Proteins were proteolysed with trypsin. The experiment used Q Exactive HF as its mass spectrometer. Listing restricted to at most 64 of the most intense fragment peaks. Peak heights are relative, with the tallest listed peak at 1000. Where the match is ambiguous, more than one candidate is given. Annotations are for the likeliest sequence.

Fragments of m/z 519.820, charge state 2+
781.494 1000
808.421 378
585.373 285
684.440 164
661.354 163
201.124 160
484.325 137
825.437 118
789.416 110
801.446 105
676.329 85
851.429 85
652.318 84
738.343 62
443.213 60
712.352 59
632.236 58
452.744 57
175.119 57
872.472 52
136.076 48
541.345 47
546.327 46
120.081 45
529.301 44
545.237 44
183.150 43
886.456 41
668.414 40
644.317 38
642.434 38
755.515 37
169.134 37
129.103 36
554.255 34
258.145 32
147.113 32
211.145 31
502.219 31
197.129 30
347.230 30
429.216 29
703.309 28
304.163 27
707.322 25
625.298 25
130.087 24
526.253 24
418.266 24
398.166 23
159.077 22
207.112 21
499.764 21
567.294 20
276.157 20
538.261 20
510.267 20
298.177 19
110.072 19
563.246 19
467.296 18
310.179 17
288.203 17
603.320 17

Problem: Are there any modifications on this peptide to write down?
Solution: None.

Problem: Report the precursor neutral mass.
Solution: Evaluating 2 × (m/z − 1.00728) gives 1037.625 Da.

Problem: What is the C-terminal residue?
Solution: R, that is, arginine.

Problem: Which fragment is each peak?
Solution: 175.12 is y1 | 288.20 is y2 | 484.33 is y4 | 585.37 is y5 | 684.44 is y6 | 781.49 is y7 | 159.08 is b2 | 258.15 is b3 | 467.30 is y4-17 | 298.18 is int PVT

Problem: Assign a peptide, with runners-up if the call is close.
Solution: SAVPVTPVLR (high, 99%)

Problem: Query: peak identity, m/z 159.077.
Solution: Peak m/z 159.077 -> b2: the first 2 residues (SA), charge 1+.

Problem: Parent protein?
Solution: Uncharacterized protein (TGVEG_228150, V5BB50, Toxoplasma gondii), residues 319 to 328 (not unique: other genes encoding it, 1).

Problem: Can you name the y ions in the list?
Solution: y1, y2, y4, y5, y6 and y7.

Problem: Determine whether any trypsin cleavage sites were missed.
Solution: There are none.